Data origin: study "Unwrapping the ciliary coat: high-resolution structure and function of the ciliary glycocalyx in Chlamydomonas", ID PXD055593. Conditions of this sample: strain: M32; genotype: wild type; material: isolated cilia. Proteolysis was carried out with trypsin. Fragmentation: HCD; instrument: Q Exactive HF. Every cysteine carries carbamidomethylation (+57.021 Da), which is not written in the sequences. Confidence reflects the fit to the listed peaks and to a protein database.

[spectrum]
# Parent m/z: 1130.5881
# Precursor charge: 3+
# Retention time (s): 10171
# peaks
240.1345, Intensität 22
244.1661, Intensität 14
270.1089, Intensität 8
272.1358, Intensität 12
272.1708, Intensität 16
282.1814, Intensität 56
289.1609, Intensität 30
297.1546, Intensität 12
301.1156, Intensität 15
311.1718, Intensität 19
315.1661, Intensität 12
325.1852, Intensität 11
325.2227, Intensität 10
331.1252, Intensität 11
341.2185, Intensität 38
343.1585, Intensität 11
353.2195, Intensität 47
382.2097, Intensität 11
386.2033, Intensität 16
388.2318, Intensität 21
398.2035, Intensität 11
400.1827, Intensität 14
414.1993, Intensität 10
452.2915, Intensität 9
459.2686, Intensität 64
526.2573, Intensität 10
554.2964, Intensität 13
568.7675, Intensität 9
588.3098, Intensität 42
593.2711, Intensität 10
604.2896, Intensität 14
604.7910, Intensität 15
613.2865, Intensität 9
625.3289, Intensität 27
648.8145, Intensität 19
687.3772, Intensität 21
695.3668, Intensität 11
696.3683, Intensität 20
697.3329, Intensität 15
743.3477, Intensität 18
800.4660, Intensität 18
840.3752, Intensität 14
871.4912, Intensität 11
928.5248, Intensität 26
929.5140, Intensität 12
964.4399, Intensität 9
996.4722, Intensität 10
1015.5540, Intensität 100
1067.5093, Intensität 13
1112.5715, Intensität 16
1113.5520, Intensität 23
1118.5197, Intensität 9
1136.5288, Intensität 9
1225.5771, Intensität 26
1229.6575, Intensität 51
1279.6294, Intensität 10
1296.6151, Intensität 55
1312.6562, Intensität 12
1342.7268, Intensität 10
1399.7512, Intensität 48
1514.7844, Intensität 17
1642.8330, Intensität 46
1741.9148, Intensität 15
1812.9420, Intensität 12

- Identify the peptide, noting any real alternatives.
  {"AGVSPAAAAGGDAASAAPALAVGADGLVDSGALVEAVNR": "firm"}

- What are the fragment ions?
  240.1345 = int. PAA; 272.1358 = y2-NH3; 282.1814 = int. PAL; 289.1609 = y2; 297.1546 = b4-H2O; 301.1156 = int. AGGD; 311.1718 = int. PAAA; 315.1661 = b4; 331.1252 = int. DSGA; 341.2185 = int. LAVG; 343.1585 = int. VGAD; 353.2195 = int. APAL; 382.2097 = int. PAAAA; 388.2318 = y3; 414.1993 = int. EAVN; 459.2686 = y4; 554.2964 = b7; 588.3098 = y5; 625.3289 = b8; 687.3772 = y6; 696.3683 = b9; 800.4660 = y7; 871.4912 = y8; 928.5248 = y9; 996.4722 = b13; 1015.5540 = y10; 1067.5093 = b14; 1112.5715 = y11-H2O; 1113.5520 = y11-NH3; 1136.5288 = b15-H2O; 1225.5771 = b16; 1229.6575 = y12; 1296.6151 = b17; 1342.7268 = y13; 1399.7512 = y14; 1514.7844 = y15; 1642.8330 = y17; 1741.9148 = y18; 1812.9420 = y19

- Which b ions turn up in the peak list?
  b4, b7, b8, b9, b13, b14, b16 and b17.

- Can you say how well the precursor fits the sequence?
  The calculated m/z is 1130.5814, so the error is +6.0 ppm.